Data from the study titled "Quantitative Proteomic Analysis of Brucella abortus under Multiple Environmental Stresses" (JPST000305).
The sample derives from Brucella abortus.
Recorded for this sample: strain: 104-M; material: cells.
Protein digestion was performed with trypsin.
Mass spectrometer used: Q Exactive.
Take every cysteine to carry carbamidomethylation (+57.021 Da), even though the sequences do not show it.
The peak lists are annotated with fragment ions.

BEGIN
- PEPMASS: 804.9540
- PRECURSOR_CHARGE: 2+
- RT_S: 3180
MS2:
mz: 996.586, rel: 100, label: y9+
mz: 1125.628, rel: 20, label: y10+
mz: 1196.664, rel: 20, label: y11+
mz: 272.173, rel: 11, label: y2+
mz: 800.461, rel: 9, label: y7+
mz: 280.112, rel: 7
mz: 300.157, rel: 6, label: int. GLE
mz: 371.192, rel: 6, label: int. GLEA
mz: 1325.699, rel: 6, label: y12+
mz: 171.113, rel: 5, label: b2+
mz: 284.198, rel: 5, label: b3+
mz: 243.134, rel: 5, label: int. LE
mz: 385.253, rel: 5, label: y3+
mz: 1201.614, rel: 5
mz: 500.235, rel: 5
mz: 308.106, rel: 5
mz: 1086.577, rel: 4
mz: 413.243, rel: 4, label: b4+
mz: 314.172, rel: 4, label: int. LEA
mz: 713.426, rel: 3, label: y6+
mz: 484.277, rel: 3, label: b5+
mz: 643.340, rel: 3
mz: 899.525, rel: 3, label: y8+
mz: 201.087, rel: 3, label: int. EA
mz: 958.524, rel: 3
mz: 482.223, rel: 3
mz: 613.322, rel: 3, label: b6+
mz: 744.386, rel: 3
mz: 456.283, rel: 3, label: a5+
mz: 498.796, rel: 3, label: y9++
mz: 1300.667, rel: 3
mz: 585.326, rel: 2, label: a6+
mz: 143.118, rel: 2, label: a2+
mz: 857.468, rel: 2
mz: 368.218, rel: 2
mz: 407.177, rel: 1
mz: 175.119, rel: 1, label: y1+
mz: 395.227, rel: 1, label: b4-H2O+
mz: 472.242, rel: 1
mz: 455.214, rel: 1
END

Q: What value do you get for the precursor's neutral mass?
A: That works out to 1607.893 Da: (m/z − 1.00728) × 2.

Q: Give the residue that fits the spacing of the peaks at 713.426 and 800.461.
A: Subtraction gives 87.035, which matches the residue mass of serine (S) (87.032).

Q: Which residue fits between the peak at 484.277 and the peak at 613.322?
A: Observed 129.045, residue mass 129.043, matched to glutamate (E).

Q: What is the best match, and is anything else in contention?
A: LGLEAEPVSTQVIPR, probability 0.99
Further peaks fit a co-eluting peptide: CFVDGATLTPEEIR [z=2] - b2+ 308.106, b3+ 407.177, y5+ 643.340, y6+ 744.386, y7+ 857.468, y8+ 958.524, y10+ 1086.577, y11+ 1201.614, y12+ 1300.667